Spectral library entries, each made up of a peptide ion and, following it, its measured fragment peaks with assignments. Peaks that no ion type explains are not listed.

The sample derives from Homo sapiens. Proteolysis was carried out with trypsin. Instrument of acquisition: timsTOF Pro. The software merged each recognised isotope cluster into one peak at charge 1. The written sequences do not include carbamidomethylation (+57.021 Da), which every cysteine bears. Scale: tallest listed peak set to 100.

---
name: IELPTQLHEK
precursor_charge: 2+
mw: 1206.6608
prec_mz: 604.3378
Mz: [215.14, 243.13, 356.22, 413.22, 440.25, 526.29, 654.36, 755.41, 852.46, 965.54, 1094.58, 1207.67]
intensity: [2, 4, 7, 20, 6, 9, 4, 7, 100, 23, 7, 15]
ion: ["a2", "b2", "b3", "y3", "internal-LPTQ", "y4", "y5", "y6", "y7", "y8", "y9", "precursor"]
Assignment confidence: 99%

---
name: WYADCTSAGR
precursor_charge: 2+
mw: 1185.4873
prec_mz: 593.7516
Mz: [350.14, 390.22, 421.19, 491.26, 500.71, 536.22, 651.29, 766.31, 819.34, 820.33, 837.35, 1000.42, 1186.50]
intensity: [9, 5, 4, 11, 7, 3, 20, 34, 4, 3, 100, 22, 29]
ion: ["b2", "y4", "b3", "y5", "y9++", "b4", "y6", "y7", "y8-H2O", "y8-NH3", "y8", "y9", "precursor"]
Assignment confidence: 99%

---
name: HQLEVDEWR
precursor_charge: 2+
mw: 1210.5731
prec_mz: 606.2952
Mz: [249.09, 266.12, 379.21, 490.24, 588.24, 597.28, 704.33, 833.39, 851.39, 946.47, 1057.50, 1074.53, 1211.59]
intensity: [2, 5, 3, 5, 3, 3, 5, 8, 5, 32, 3, 22, 100]
ion: ["b2-NH3", "b2", "b3", "y3", "y4-NH3", "precursor-H2O++", "y5", "y6", "b7", "y7", "y8-NH3", "y8", "precursor"]
Assignment confidence: 99%